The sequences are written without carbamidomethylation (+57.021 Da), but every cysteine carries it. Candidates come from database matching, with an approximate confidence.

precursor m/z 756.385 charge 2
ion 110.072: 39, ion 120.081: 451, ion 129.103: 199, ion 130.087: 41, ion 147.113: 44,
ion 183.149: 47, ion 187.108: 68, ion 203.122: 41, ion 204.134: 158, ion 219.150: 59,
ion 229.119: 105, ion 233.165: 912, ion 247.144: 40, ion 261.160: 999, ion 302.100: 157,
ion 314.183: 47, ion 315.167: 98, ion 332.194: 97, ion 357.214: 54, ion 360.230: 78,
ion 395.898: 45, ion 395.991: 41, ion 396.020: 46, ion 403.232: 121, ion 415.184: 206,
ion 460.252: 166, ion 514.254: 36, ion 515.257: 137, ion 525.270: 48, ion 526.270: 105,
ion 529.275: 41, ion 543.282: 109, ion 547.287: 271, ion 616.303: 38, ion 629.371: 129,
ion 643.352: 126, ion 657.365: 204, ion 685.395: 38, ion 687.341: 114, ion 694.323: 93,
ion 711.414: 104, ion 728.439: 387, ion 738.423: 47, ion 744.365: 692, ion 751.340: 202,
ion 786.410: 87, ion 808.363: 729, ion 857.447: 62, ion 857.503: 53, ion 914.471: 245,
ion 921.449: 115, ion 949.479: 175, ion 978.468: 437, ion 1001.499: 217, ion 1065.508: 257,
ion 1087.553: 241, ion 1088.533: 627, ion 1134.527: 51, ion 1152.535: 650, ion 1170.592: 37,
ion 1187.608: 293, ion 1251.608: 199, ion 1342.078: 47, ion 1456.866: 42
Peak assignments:
y1 +K	147.113
y2 +G	204.134
y3 +Q	332.194
y4 +A	403.232
y5 +G	460.252
y6 +S	547.287
y7 +M(ox)	694.323
y8 +G	751.340
y9 +G	808.363
y10 +L	921.449
y11 +G	978.468
y12 +S	1065.508
y13 +S	1152.535
y14 +V	1251.608
b2 +LF	261.160
b3 +V	360.230
y1-H2O	129.103
y1-NH3	130.087
y2-NH3	187.108
y3-H2O	314.183
y3-NH3	315.167
y6-H2O	529.275
y8-CH4SO	687.341
y9-CH4SO	744.365
y10-CH4SO	857.447
y11-CH4SO	914.471
y12-CH4SO	1001.499
y13-CH4SO	1088.533
y13-H2O	1134.527
y14-CH4SO	1187.608
a2	233.165
int FV-CO	219.150
int FV	247.144
F immonium	120.081
Possible identities:
#1 LFVSSGLGGM(ox)SGAQGK | 0.99
Molecular formula: C64H106N18O22S | Share of listed intensity explained: 75% | Backbone bonds with an ion: 14 of 15 | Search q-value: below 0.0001 | From protein: Urocanate hydratase (hutU, A0AAE6M8N8) | Measured neutral mass: 1510.755 Da | Residues the ladder does not order: L1-F2

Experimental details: Sample details: organism: Treponema phagedenis; material: cell pellet. Cleavage enzyme: trypsin. Which instrument? Q Exactive.